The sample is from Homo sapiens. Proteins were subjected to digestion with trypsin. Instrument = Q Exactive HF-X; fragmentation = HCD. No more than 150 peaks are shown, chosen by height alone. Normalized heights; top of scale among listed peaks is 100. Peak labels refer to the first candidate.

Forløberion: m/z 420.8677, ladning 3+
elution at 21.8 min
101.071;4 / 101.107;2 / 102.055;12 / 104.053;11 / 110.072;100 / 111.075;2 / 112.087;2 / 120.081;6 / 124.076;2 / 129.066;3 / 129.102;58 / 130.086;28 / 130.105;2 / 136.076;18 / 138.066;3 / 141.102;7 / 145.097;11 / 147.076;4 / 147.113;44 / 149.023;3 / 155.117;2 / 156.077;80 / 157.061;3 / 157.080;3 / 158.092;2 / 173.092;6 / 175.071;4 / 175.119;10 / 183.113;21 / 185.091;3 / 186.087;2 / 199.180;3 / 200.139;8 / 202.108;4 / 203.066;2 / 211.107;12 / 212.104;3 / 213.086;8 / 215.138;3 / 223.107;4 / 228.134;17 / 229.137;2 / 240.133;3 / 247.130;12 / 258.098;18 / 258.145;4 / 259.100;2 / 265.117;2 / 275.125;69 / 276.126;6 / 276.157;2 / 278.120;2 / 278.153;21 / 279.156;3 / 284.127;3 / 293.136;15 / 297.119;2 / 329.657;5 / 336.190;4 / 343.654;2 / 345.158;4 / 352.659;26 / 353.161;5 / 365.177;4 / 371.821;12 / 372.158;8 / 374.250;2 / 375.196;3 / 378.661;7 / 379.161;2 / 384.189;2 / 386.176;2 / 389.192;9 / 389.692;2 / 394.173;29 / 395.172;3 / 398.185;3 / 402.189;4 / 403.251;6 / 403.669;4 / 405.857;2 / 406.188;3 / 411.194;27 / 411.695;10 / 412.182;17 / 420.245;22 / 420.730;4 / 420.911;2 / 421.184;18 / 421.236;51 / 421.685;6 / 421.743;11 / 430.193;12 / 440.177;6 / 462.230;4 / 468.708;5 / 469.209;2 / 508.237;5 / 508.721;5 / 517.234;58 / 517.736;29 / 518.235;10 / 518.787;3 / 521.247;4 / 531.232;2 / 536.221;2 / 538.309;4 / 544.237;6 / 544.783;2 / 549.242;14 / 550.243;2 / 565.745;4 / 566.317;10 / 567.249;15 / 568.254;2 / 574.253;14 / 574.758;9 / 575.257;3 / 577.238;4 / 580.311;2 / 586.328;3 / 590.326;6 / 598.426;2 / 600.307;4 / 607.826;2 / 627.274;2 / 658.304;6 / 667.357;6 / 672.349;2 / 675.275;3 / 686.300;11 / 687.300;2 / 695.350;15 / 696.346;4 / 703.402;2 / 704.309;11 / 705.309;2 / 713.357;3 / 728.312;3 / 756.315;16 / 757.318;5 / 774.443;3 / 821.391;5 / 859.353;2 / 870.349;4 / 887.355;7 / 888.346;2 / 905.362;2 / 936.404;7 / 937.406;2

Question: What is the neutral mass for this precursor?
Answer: That works out to 1259.581 Da: (m/z − 1.00728) × 3.

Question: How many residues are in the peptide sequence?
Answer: 10 amino acid residues.

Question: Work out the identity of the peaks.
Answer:
- y(1) +K, 147.113
- y(2) +M, 278.153
- y(6)^2+, 411.194
- y(7) +D, 936.404
- y(7)^2+, 468.708
- y(8)^2+ +P, 517.234
- y(8)^3+, 345.158
- y(9)^2+ +N, 574.253
- b(2) +IN, 228.134
- y(1)-H2O, 129.102
- y(1)-NH3, 130.086
- y(6)-H2O^2+, 402.189
- y(8)-NH3^2+, 508.721
- y(9)-NH3^2+, 565.745
- b(2)-NH3, 211.107
- a(2), 200.139
- internal EREE, 544.237
- internal PDERE, 627.274
- internal PDEREE, 756.315
- Imm-K, 101.107
- Imm-E, 102.055
- Imm-M, 104.053
- Imm-R-NH3, 112.087
- y(1)-H2O 13C, 130.105
- b(2) 13C, 229.137
- y(2) 13C, 279.156
- y(6)^2+ 13C, 411.695
- y(7)^2+ 13C, 469.209
- y(8)^2+ 13C, 517.736
- y(8)^2+ 13C2, 518.235
- y(9)^2+ 13C, 574.758
- y(9)^2+ 13C2, 575.257
- internal PDEREE 13C, 757.318
- y(7) 13C, 937.406

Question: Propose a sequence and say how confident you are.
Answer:
1. INPDEREEMK: high